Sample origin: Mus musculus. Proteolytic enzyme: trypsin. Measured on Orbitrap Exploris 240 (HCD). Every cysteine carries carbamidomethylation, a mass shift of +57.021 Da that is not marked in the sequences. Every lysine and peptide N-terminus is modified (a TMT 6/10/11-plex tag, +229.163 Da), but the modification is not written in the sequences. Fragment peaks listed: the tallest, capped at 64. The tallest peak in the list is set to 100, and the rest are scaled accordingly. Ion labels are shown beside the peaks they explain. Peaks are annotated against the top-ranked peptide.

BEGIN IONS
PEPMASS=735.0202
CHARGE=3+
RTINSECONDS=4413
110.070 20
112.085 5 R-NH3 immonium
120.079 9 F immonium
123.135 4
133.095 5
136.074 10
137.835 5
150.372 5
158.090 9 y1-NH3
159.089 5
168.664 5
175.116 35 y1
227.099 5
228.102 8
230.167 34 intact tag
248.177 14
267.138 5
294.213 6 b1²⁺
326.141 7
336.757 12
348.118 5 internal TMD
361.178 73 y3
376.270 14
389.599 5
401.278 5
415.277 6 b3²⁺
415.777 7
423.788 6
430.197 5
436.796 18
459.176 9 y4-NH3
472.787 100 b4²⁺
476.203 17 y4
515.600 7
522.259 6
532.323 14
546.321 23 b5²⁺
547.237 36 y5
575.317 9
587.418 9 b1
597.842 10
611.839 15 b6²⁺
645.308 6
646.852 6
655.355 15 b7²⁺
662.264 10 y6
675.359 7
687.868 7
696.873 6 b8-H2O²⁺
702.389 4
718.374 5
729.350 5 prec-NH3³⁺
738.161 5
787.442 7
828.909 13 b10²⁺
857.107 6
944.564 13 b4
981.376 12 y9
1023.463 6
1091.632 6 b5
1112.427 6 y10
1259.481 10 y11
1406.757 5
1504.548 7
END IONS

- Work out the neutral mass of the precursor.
  Mass (neutral) 2202.039 Da, computed as (m/z − 1.00728) × 3.

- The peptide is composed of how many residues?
  Length: 15 residues.

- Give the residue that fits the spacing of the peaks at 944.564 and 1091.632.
  The gap equals 147.068 and corresponds to phenylalanine (F), which has a residue mass of 147.068.

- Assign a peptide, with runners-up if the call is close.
  KLEDFMSTMDAN[Deamidated]GER
Posterior probability: 99%

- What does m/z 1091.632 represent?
  It is b5 at m/z 1091.632: the first 5 residues (KLEDF), charge 1+.

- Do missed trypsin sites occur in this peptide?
  Cleavage was missed after K1, for a total of 1.

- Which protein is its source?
  Spectrin beta chain (Sptbn2, Q68FG2), residues 1213 to 1227.

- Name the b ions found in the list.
  b1, b3, b4, b5, b6, b7 and b10.